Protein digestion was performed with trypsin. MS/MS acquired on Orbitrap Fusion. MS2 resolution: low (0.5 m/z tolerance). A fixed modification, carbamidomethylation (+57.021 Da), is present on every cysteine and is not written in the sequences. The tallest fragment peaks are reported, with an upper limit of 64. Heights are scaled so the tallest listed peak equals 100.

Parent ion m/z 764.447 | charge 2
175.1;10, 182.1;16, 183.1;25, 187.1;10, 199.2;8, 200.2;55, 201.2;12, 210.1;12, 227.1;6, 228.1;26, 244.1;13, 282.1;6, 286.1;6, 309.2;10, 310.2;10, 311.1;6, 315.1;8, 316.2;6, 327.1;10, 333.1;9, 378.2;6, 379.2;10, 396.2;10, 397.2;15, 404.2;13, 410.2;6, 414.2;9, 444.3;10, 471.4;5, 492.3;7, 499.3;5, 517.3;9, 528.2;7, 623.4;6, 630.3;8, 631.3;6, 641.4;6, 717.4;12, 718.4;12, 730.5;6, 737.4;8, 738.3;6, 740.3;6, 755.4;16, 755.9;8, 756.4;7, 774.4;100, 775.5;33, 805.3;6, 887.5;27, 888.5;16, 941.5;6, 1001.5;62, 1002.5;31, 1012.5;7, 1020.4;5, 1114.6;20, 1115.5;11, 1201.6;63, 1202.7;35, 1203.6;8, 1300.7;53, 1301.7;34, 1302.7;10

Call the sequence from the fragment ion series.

The precursor sits at m/z 764.447 with charge 2+, so the neutral mass is 1526.879 Da.

Stepping through the y ions from the C-terminus, beginning from water plus a proton (19.018):
y1 175.1: +156.1 = R
y3 333.1: +158.0 = a gap, perhaps A + S, or G + T
y4 404.2: +71.1 = A
y5 517.3: +113.1 = L/I
y6 630.3: +113.0 = L/I
y7 717.4: +87.1 = S
y8 774.4: +57.0 = G
y9 887.5: +113.1 = L/I
y10 1001.5: +114.0 = N
y11 1114.6: +113.1 = L/I
y12 1201.6: +87.0 = S
y13 1300.7: +99.1 = V
From the last y ion to the intact peptide (MH+): 227.2 = a gap, perhaps A + R, or K/Q + V, or L/I + N

b ladder from the N-terminus, baseline proton = 1.007:
b2 228.1: +227.1 = a gap, perhaps A + R, or K/Q + V, or L/I + N
b3 327.1: +99.0 = V
b4 414.2: +87.1 = S
b6 641.4: +227.2 = a gap, perhaps A + R, or K/Q + V, or L/I + N

These singly charged ions give only part of the sequence: [gap 227.1]VSLNLGSLLA[gap 158.0]R. I and L are not distinguished.

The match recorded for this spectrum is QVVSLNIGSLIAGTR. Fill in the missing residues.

QV weighs 227.127, for the gap of 227.1.
GT weighs 158.069, for the gap of 158.0.
The whole peptide comes to 1526.878 Da, against 1526.879 measured.

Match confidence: 0.99
Assignments: 774.4 (y8), 1201.6 (y12), 1001.5 (y10), 200.2 (a2), 1300.7 (y13), 1202.7 (y12 13C), 1301.7 (y13 13C), 775.5 (y8 13C), 1002.5 (y10 13C), 887.5 (y9), 228.1 (b2), 1114.6 (y11), 755.4 (prec-18^2), 888.5 (y9 13C), 397.2 (b4-17), 404.2 (y4), 717.4 (y7), 210.1 (b2-18), 1115.5 (y11 13C), 175.1 (y1), 309.2 (b3-18), 396.2 (b4-18), 327.1 (b3), 444.3 (y9^2), 517.3 (y5), 333.1 (y3), 414.2 (b4), 737.4 (b7-17), 630.3 (y6), 315.1 (y3-18), 492.3 (y10-18^2), 641.4 (b6), 623.4 (b6-18)